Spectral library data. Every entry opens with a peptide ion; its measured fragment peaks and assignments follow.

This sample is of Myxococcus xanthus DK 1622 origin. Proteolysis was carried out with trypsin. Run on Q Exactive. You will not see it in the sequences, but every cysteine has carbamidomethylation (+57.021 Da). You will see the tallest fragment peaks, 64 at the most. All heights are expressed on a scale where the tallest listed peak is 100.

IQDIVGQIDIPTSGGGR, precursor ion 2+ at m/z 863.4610
120.081 5
131.118 11
175.119 6 y1
185.165 6 internal-IV-CO
186.087 5 internal-GQ
201.124 4 internal-DI-CO
213.159 6 internal-IV
219.113 2
225.123 11 b2-NH3
229.119 11 internal-DI
234.125 4
242.150 39 b2
244.093 23 internal-QD
262.120 4
285.156 5 internal-VGQ
299.171 3 internal-GQI
328.187 10 internal-DIV
329.184 3 a3
339.167 2 b3-H2O
340.149 7 b3-NH3
346.184 5 y4
357.177 100 b3
385.171 3
398.242 3 internal-IVGQ
411.224 5
414.200 4 internal-GQID
433.216 5 y5
438.236 4
439.218 5
441.271 3
442.266 19 a4
456.246 20 internal-QDIV
470.261 23 b4
513.267 8
521.084 13
534.265 3 y6
541.336 5 a5
562.239 3
569.332 7 b5
588.312 8
614.293 6 y7-NH3
624.301 3
626.351 5 b6
631.316 88 y7
641.324 3
737.390 3
744.400 44 y8
754.407 5 b7
756.848 2
859.427 41 y9
867.490 3 b8
972.511 28 y10
982.511 3
995.455 4
1083.545 3 y11-NH3
1100.569 13 y11
1137.543 7
1140.573 6 y12-NH3
1157.590 96 y12
1222.568 3
1256.659 55 y13
1369.741 8 y14
1392.660 2
1484.771 24 y15
How sure: very strong, 99%

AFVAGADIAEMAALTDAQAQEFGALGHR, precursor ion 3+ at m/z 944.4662
201.124 11
213.159 6
219.113 100 b2
219.149 6
226.155 7
228.135 9 internal-VAG
240.134 9
244.093 6 internal-GAD
258.145 6
273.159 9
286.141 6
315.132 16 internal-DAQ
318.181 49 b3
332.127 7 internal-AEM
347.172 7
369.203 21 y3
389.217 9 b4
403.164 6 internal-AEMA
428.212 10
446.239 6 b5
474.204 7
482.282 6 y4
486.255 8
587.290 6
610.350 16 y6
632.304 7 b7
702.315 7
749.996 12
757.410 18 y7
759.336 9
785.512 7
830.376 11
878.446 7 y17++
886.454 16 y8
891.555 38
947.076 8
1006.108 12
1008.495 8 y19++
1014.504 18 y9
1042.127 6
1044.005 11 y20++
1044.505 16 y20++ M+1
1047.670 8
1085.544 28 y10
1098.651 13
1099.669 9
1131.575 6
1160.764 10
1163.167 8
1188.604 21
1213.605 15 y11
1222.109 11 y24++
1223.085 8
1257.614 7 y25++
1284.646 25 y12
1301.677 8
1399.674 20 y13
1461.729 10
1500.712 42 y14
1613.818 21 y15
1684.841 22 y16
1755.898 12 y17
1782.106 8
1886.914 8 y18
How sure: very strong, 99%

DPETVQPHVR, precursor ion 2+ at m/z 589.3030
84.045 11 imm E-H2O
84.081 13
86.097 36
101.071 10 imm Q
102.056 28 imm E
110.072 25 imm H
129.103 25
130.087 5
133.061 4
147.113 17
157.133 23
166.061 16
173.129 4 internal-TV-CO
175.119 31 y1
185.092 54 a2
185.127 6
195.076 5 b2-H2O
199.107 14 internal-PE-CO
201.087 11
201.124 5 internal-TV
207.124 15 internal-PH-CO
213.087 44 b2
227.103 19 internal-PE
235.119 62 internal-PH
243.133 4
258.146 6
274.187 6 y2
276.155 10
303.177 83
310.140 5 internal-PET-H2O
312.154 5
314.173 5
324.120 6 b3-H2O
328.150 6 internal-PET
342.129 30 b3
389.238 10
411.245 6 y3
425.167 36 b4-H2O
443.175 21 b4
448.721 31
453.712 12
454.206 3
488.734 4
491.270 14 y4-NH3
497.246 53
508.299 100 y4
519.262 4
522.783 5 y9-H2O++
524.236 10 b5-H2O
531.789 14 y9++
542.247 4 b5
576.305 4
618.346 4
619.330 13 y5-NH3
636.358 50 y5
688.338 13
691.314 14
735.427 44 y6
759.373 32
836.473 55 y7
896.425 5
947.500 6 y8-H2O
965.521 27 y8
993.475 12
How sure: very strong, 99%

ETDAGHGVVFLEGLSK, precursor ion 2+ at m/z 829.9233
120.081 22 imm F
129.102 40 y1-H2O
130.087 20 y1-NH3
143.118 9 internal-GL-CO
147.113 42 y1
171.113 11 internal-GL
175.119 20
185.092 8
195.090 7
200.104 13
216.135 25 y2-H2O
233.165 33
234.145 100 y2
261.160 64
284.186 10
299.171 13
300.156 11 internal-LEG
313.188 10
328.115 15 b3-H2O
346.125 11 b3
360.229 25
404.250 56 y4
533.292 27 y5
544.321 14
565.237 17
583.250 21 a6
593.231 13 b6-H2O
593.335 44 y11++
611.244 23 b6
621.845 10 y12++
646.376 17 y6
650.255 11 b7-H2O
657.373 18
668.261 16 b7
678.344 9
678.846 60
714.876 13 y14++
739.336 9 a8
749.320 17 b8-H2O
765.400 13 y15++
767.332 25 b8
793.445 24 y7
811.914 12
820.918 66 precursor-H2O++
848.392 17 b9-H2O
866.399 32 b9
892.514 29 y8
901.486 34
988.517 82
991.584 12 y9
995.460 12 b10-H2O
1013.463 20 b10
1048.605 59 y10
1101.606 41
1108.553 9
1126.553 17 b11
1185.656 14 y11
1229.666 21
1242.685 14 y12
1255.595 12 b12
1294.602 10 b13-H2O
1300.699 29
1312.615 23 b13
1356.683 11
How sure: very strong, 99%

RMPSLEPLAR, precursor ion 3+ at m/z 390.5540
84.045 39 imm E-H2O
84.081 9
85.029 2
86.097 88 imm L/I
101.071 2
102.055 69 imm E
110.072 4
112.088 4 imm R-NH3
115.087 2
116.071 3
120.081 13
129.102 11
130.050 4
130.086 4
136.076 2
144.081 4
147.113 8
149.023 39
157.108 3 y1-H2O
158.092 5 y1-NH3
159.092 4
167.034 7
170.060 4
175.119 33 y1
183.149 15 internal-PL-CO
185.128 2 internal-LA
186.123 2
187.144 7
201.123 4 internal-SL
211.144 8 internal-PL
213.618 3
215.139 2
218.149 3
222.624 2
228.650 33 y4++
229.129 5 y2-NH3
236.128 5
243.129 5
245.127 2
246.156 20 y2
260.153 3 a2
271.122 3 b2-NH3
282.181 4 internal-PLA
286.139 3
288.149 12 b2
303.203 5
342.213 3 y3-NH3
359.240 22 y3
416.284 5
439.266 8 y4-NH3
444.239 9 a4
454.223 21 b4-H2O
456.293 100 y4
471.252 2
472.234 42 b4
483.794 2
531.312 7
555.306 3
557.323 35 a5
567.324 11 y5-H2O
568.318 3
585.319 45 b5
686.367 9 a6
714.359 10 b6
How sure: very strong, 99%